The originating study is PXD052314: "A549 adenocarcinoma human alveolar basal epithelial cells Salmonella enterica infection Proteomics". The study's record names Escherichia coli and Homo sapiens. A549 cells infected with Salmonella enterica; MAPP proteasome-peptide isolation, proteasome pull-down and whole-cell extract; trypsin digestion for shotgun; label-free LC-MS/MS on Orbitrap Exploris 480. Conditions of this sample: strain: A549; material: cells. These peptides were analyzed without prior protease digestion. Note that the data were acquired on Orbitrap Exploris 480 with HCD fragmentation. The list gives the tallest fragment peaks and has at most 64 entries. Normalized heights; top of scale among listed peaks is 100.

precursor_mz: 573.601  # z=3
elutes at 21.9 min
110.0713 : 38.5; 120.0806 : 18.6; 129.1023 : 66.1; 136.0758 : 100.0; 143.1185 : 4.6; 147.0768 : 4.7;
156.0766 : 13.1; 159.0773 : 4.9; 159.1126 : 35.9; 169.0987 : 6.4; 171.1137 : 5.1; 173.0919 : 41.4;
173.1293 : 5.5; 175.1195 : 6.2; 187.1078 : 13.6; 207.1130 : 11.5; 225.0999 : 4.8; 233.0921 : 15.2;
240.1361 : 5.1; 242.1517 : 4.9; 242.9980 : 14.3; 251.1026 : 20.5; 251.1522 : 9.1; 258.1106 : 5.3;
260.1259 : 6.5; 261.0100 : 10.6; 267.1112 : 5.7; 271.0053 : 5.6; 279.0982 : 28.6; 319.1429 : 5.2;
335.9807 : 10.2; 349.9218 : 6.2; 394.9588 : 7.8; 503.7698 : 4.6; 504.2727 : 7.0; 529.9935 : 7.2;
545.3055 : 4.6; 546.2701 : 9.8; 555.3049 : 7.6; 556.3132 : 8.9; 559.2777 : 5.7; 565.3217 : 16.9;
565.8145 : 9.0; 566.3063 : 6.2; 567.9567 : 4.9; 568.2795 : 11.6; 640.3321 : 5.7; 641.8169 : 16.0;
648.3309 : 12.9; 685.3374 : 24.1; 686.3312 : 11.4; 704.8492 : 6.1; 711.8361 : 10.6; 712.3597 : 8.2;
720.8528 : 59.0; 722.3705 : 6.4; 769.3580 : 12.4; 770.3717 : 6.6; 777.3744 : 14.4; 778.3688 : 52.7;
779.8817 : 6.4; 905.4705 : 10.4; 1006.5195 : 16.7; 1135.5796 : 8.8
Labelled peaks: 120.08 is Imm-F | 136.08 is Imm-Y | 159.08 is internal AS | 251.10 is a2 | 279.10 is b2 | 503.77 is y8^2 | 559.28 is y9-H2O^2 | 568.28 is y9^2 | 641.82 is y10^2 | 648.33 is y5 | 685.34 is y11^2 | 720.85 is y12^2 | 769.36 is y13-H2O^2 | 777.37 is y6 | 778.37 is y13^2 | 905.47 is y7 | 1006.52 is y8
First choice: YDASFETKESRKEE (99%)
Modifications: none; Chemical formula: C73H111N19O29; Theoretical neutral mass: 1717.7795 Da; Backbone bonds with an ion: 9 of 13; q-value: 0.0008; Species: Homo sapiens; Order not shown by the fragments: S10-E14